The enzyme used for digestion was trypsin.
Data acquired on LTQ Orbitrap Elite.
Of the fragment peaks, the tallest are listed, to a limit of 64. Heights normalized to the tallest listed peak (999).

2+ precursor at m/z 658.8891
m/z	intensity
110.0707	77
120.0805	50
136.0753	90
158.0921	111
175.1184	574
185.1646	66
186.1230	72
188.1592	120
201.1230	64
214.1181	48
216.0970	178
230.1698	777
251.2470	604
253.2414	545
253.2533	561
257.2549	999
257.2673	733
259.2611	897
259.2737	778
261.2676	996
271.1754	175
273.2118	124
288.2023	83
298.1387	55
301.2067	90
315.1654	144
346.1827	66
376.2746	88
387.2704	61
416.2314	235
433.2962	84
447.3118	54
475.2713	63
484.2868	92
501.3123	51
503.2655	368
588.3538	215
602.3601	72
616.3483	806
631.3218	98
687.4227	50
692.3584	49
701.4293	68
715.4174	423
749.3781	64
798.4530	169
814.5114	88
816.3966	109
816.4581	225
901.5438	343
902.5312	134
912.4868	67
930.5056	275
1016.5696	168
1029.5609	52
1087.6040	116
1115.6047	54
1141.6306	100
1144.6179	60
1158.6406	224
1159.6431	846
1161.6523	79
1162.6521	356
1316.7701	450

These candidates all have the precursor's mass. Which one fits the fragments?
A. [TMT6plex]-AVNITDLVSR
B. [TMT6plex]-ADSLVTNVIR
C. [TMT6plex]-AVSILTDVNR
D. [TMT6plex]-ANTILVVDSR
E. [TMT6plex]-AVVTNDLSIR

B fits best.

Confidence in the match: 99%
Explained peaks: 175.12 y1, 288.20 y2, 387.27 y3, 501.31 y4, 602.36 y5, 701.43 y6, 814.51 y7, 901.54 y8, 1016.57 y9, 301.21 b1, 416.23 b2, 503.27 b3, 616.35 b4, 715.42 b5, 816.46 b6, 930.51 b7, 158.09 y1-17, 271.18 y2-17, 484.29 y4-17, 798.45 b6-18, 273.21 a1, 475.27 a3, 588.35 a4, 687.42 a5, 1316.77 p, 315.17 internal VTN, 230.17 intact tag